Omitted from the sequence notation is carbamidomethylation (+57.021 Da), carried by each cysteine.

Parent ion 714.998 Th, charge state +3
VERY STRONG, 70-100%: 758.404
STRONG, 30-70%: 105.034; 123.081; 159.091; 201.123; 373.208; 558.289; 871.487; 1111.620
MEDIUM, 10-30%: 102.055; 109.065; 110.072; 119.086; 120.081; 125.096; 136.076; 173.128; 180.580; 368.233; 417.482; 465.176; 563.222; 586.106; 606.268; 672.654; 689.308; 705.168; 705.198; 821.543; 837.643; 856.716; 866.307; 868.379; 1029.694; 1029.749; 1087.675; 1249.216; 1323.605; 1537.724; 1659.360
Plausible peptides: {"WDYAAGM(+15.99)FNEAITVNAPEK": "good"}
PTMs: oxidation on M7; Chemical formula: C96H139N23O31S; Calculated mass: 2141.9728 Da; Intensity explained: 36%; Protein: NAD(P)H-quinone oxidoreductase subunit H (ndhH, P27724); Position in protein: 70-88; Measured neutral mass: 2141.972 Da; Order not fixed by the main ion series: W1-Y3, A4-A11, T13-V14, N15-A16, P17-K19
Peak identities: imm(E) at 102.055, imm(F) at 120.081, imm(Y) at 136.076, imm(W) at 159.091, y3 at 373.208, b3 at 465.176, y5 at 558.289, y7 at 758.404, y8 at 871.487

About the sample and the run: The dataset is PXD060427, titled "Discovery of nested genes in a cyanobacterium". This one is from Synechocystis sp. PCC 6803. High-density culture, rhamnose induction 24 h, bead lysis, DDM solubilisation, anti-FLAG M2 co-IP, FLAG peptide elution; Lys-C/trypsin digestion, StageTip cleanup; EASY-nLC 1200 C18 36 min gradient, Q Exactive HF DDA top7 HCD. Sample details: strain: PCC 6803 wild type; material: cells; genotype: wild type carrying rhamnose-inducible FLAG-tagged protein plasmid; medium: CD medium, high-density cultivation; time: 24 h after rhamnose induction; extract: anti-FLAG co-immunoprecipitation eluate. Proteins were digested with trypsin. Note that the instrument was Q Exactive HF. Fragments with a clear isotope pattern were recalculated as singly charged ions.